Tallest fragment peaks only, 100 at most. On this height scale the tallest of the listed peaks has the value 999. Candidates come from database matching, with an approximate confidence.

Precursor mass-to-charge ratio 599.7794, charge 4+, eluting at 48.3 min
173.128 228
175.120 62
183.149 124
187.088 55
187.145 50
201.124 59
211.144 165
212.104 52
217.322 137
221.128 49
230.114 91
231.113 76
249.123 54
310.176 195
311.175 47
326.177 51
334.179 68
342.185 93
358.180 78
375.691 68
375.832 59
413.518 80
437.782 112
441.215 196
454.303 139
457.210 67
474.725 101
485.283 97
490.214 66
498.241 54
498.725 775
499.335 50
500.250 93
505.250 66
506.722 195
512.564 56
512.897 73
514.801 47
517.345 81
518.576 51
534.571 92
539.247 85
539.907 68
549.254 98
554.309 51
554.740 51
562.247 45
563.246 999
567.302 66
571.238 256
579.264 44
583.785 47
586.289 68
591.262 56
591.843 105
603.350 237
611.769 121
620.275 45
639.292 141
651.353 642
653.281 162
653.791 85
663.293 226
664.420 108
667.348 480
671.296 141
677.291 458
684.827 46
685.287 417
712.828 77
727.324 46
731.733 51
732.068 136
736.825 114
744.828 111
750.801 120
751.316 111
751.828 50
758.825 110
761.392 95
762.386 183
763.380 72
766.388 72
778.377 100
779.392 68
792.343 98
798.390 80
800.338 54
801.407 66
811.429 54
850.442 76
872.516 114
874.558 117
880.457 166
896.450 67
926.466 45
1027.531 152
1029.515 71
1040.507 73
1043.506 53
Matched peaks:
b9^2+	563.246
b8^2+	498.725
y5	651.353
b11^2+	685.287
y3	441.215
y2	310.176
y6-NH3	762.386
y7	880.457
y8	1027.531
b10^2+	611.769
b12^2+	758.825
int(PLM)	342.185
b13^3+	539.907
b6^2+	375.691
b8-NH3^2+	490.214
int(PLMY)	505.250
b9^3+	375.832
b13-H2O^2+	800.338
b9-NH3^2+	554.740
y5^2+	326.177
b5^2+	311.175
y9-NH3^2+	579.264
Peptide call: RRGHNEMDEPM[+15.9949]FTQPLMYK
ID confidence: good
Could also be: none
Molecular formula: C102H158N30O31S3 | Theoretical neutral mass: 2395.0871 Da | Intensity explained: 37% | Backbone bonds with an ion: 11 of 18 | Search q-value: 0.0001 | From protein: 2-oxoglutarate dehydrogenase-like, mitochondrial (Ogdhl, E9Q7L0) | Location: 516-534 | Observed mass: 2395.088 Da

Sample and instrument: Sample organism: Mus musculus. The sample: strain: NRAS-mutated mouse melanoma cells; material: cultured melanoma cells; medium: HAM F-12 with 10% fetal bovine serum; extract: anti-ARAF immunoprecipitation, on-bead tryptic digest. Proteolytic enzyme: trypsin. For these measurements the instrument was Q Exactive HF-X and fragmentation was done by HCD.